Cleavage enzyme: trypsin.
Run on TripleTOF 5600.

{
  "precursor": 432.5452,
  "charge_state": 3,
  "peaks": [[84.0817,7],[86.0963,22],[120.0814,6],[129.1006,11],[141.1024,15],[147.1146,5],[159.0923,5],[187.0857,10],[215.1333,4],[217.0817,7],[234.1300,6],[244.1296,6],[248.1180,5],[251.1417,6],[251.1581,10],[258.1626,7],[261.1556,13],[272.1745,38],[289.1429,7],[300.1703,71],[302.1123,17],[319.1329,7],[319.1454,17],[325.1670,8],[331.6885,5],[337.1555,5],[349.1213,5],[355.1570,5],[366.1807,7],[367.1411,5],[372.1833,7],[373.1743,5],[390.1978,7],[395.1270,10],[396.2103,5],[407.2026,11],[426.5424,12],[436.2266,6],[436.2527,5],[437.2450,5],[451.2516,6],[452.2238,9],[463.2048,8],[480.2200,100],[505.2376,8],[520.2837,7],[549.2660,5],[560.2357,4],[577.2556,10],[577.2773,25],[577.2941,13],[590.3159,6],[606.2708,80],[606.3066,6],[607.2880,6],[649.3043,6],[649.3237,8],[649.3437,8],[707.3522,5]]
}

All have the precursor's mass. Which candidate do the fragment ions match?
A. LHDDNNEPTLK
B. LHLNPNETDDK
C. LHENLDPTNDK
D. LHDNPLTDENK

The answer is D. Count of matched b and y ions: 2 for A, 1 for B, 1 for C and 9 for D.

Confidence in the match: 0.99
Ion assignments: 147.1146 y1 +K; 261.1556 y2 +N; 390.1978 y3 +E; 505.2376 y4 +D; 606.2708 y5 +T; 366.1807 b3 +LHD; 480.2200 b4 +N; 577.2773 b5 +P; 289.1429 b5^2; 396.2103 b7^2 +LT; 244.1296 y2-NH3; 372.1833 y3-H2O; 373.1743 y3-NH3; 463.2048 b4-NH3; 560.2357 b5-NH3; 426.5424 prec-H2O^3; 217.0817 internal TD; 367.1411 internal HDN; 84.0817 K-NH3 immonium; 86.0963 L/I immonium